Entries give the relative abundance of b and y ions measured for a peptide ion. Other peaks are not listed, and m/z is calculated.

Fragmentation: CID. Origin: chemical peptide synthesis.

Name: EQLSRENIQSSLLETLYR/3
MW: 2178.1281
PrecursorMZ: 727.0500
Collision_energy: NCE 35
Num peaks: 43
226.137 2 y3(2+)
258.108 2 b2
338.182 46 y2
341.182 2 y5(2+)
371.193 7 b3
372.188 2 b6(2+)
397.724 7 y6(2+)
429.209 8 b7(2+)
451.266 21 y3
454.266 7 y7(2+)
458.225 3 b4
485.751 10 b8(2+)
541.298 19 y9(2+)
549.781 26 b9(2+)
552.314 41 y4
593.297 13 b10(2+)
614.326 16 b5
636.813 22 b11(2+)
681.357 81 y5
693.355 46 b12(2+)
718.891 85 y12(2+)
743.368 3 b6
749.897 33 b13(2+)
783.412 3 y13(2+)
794.441 100 y6
814.418 20 b14(2+)
857.411 11 b7
861.463 8 y14(2+)
864.942 17 b15(2+)
904.979 21 y15(2+)
907.525 40 y7
921.484 41 b16(2+)
961.521 27 y16(2+)
970.495 33 b8
994.557 25 y8
1003.015 10 b17(2+)
1025.550 5 y17(2+)
1081.589 31 y9
1098.554 7 b9
1185.586 1 b10
1209.647 12 y10
1272.618 2 b11
1385.702 2 b12

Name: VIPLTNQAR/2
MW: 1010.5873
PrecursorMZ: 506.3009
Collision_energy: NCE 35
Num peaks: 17
175.119 1 y1
213.160 4 b2
246.156 1 y2
295.156 1 y5(2+)
310.213 1 b3
374.215 1 y3
400.225 100 y7(2+)
423.297 1 b4
456.767 1 y8(2+)
488.258 2 y4
524.344 1 b5
589.305 1 y5
638.387 1 b6
702.389 1 y6
766.446 1 b7
799.442 16 y7
837.483 1 b8

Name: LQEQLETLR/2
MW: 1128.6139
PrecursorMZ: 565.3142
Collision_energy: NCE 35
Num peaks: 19
175.119 3 y1
242.150 28 b2
288.203 5 y2
316.192 1 y5(2+)
371.193 9 b3
380.222 1 y6(2+)
389.251 20 y3
444.743 1 y7(2+)
499.251 9 b4
508.772 10 y8(2+)
518.293 23 y4
612.335 8 b5
631.377 16 y5
741.378 8 b6
759.436 20 y6
842.425 3 b7
888.479 100 y7
955.509 4 b8
1016.537 1 y8

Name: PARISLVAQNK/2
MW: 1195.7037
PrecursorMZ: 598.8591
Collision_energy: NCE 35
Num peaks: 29
169.097 1 b2
261.156 21 y2
263.161 1 b5(2+)
280.164 1 y5(2+)
319.703 2 b6(2+)
325.198 7 b3
369.237 3 b7(2+)
380.222 1 y7(2+)
389.214 6 y3
404.756 5 b8(2+)
436.764 1 y8(2+)
438.282 5 b4
460.251 43 y4
468.785 14 b9(2+)
514.814 3 y9(2+)
525.314 14 b5
525.806 14 b10(2+)
550.333 4 y10(2+)
559.320 13 y5
638.398 25 b6
672.404 5 y6
737.467 100 b7
759.436 7 y7
808.504 60 b8
872.520 10 y8
936.562 70 b9
1028.621 1 y9
1050.605 28 b10
1099.658 1 y10

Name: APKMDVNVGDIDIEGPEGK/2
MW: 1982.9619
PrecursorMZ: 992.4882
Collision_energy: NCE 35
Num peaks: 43
297.192 3 b3
333.177 1 y3
428.233 9 b4
430.230 5 y4
479.248 1 y9(2+)
487.251 35 y5
514.247 2 b10(2+)
543.260 12 b5
565.272 1 y11(2+)
570.790 2 b11(2+)
616.294 18 y6
642.328 24 b6
721.362 2 y14(2+)
729.378 57 y7
749.366 3 b14(2+)
756.371 12 b7
777.877 1 b15(2+)
778.876 1 y15(2+)
826.403 3 b16(2+)
844.396 26 y16(2+)
844.405 26 y8
855.439 52 b8
890.925 4 b17(2+)
912.461 9 b9
919.435 3 b18(2+)
956.970 13 y18(2+)
957.489 66 y9
1027.488 31 b10
1072.516 13 y10
1129.537 100 y11
1140.572 18 b11
1228.606 26 y12
1255.599 31 b12
1342.649 39 y13
1368.683 15 b13
1441.717 27 y14
1497.725 26 b14
1554.747 7 b15
1556.744 17 y15
1651.800 1 b16
1687.784 17 y16
1780.842 3 b17
1815.879 2 y17

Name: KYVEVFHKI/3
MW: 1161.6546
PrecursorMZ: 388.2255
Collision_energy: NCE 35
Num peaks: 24
132.102 8 y1
196.121 1 b3(2+)
199.132 6 y3(2+)
260.197 15 y2
272.666 27 y4(2+)
292.166 2 b2
310.176 19 b5(2+)
322.200 44 y5(2+)
383.710 1 b6(2+)
386.721 1 y6(2+)
391.234 1 b3
397.256 23 y3
436.255 20 y7(2+)
452.240 6 b7(2+)
516.287 54 b8(2+)
517.787 100 y8(2+)
520.277 15 b4
544.324 22 y4
619.345 14 b5
643.393 8 y5
766.413 1 b6
772.435 7 y6
871.504 1 y7
903.472 1 b7

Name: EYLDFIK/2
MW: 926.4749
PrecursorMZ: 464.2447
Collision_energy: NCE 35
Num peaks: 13
147.113 16 y1
260.197 32 y2
261.650 1 y4(2+)
293.113 2 b2
318.192 5 y5(2+)
406.197 1 b3
407.265 74 y3
521.224 1 b4
522.292 100 y4
635.376 24 y5
668.293 1 b5
781.377 1 b6
798.440 1 y6

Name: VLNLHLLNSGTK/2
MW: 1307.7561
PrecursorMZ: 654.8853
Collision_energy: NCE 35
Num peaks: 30
213.160 7 b2
248.160 2 y2
305.182 4 y3
310.174 1 y6(2+)
327.203 26 b3
392.214 9 y4
402.261 1 b7(2+)
435.246 17 y8(2+)
440.287 9 b4
459.282 2 b8(2+)
491.788 9 y9(2+)
502.798 1 b9(2+)
506.257 23 y5
531.309 6 b10(2+)
548.809 100 y10(2+)
577.346 27 b5
581.833 1 b11(2+)
605.351 35 y11(2+)
619.341 51 y6
690.430 28 b6
732.425 62 y7
803.514 17 b7
869.484 97 y8
917.557 9 b8
982.568 22 y9
1004.589 3 b9
1061.610 3 b10
1096.611 27 y10
1162.658 7 b11
1209.695 1 y11

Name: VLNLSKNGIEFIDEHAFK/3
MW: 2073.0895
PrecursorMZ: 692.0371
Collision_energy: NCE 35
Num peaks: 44
213.160 10 b2
251.642 3 y4(2+)
294.181 9 y2
316.164 5 y5(2+)
327.203 20 b3
328.211 9 b6(2+)
365.218 8 y3
373.677 10 y6(2+)
385.232 8 b7(2+)
430.219 17 y7(2+)
440.287 14 b4
470.285 12 b9(2+)
502.277 24 y4
503.753 34 y8(2+)
527.319 23 b5
534.806 13 b10(2+)
568.275 24 y9(2+)
608.340 41 b11(2+)
624.817 42 y10(2+)
631.320 36 y5
653.327 55 y11(2+)
710.349 14 y12(2+)
746.347 100 y6
769.457 20 b7
774.396 29 y13(2+)
786.917 22 b14(2+)
817.912 76 y14(2+)
826.478 30 b8
855.446 44 b15(2+)
859.431 81 y7
874.454 42 y15(2+)
890.965 32 b16(2+)
939.562 32 b9
964.499 45 b17(2+)
988.018 23 y17(2+)
1006.499 42 y8
1068.605 29 b10
1135.542 29 y9
1215.673 16 b11
1248.626 2 y10
1305.647 4 y11
1328.757 1 b12
1419.690 2 y12
1443.784 1 b13

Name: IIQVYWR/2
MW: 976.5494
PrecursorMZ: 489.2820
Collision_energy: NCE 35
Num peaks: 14
175.119 2 y1
227.175 28 b2
312.169 1 y4(2+)
355.234 26 b3
361.198 10 y2
376.198 28 y5(2+)
432.740 5 y6(2+)
454.302 13 b4
524.262 25 y3
617.366 6 b5
623.330 37 y4
751.389 100 y5
803.445 3 b6
864.473 2 y6

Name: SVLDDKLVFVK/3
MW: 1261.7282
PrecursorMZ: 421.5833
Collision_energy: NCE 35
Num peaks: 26
123.594 1 y2(2+)
147.113 1 y1
187.108 34 b2
197.128 1 y3(2+)
246.181 1 y2
246.663 1 y4(2+)
300.192 3 b3
303.205 1 y5(2+)
329.674 2 b6(2+)
367.252 4 y6(2+)
386.216 2 b7(2+)
393.250 8 y3
435.750 1 b8(2+)
482.279 11 y8(2+)
492.318 5 y4
530.246 3 b5
538.821 100 y9(2+)
588.355 5 y10(2+)
605.402 3 y5
658.341 2 b6
733.497 1 y6
771.425 1 b7
848.524 1 y7
870.493 1 b8
963.551 1 y8
1017.562 1 b9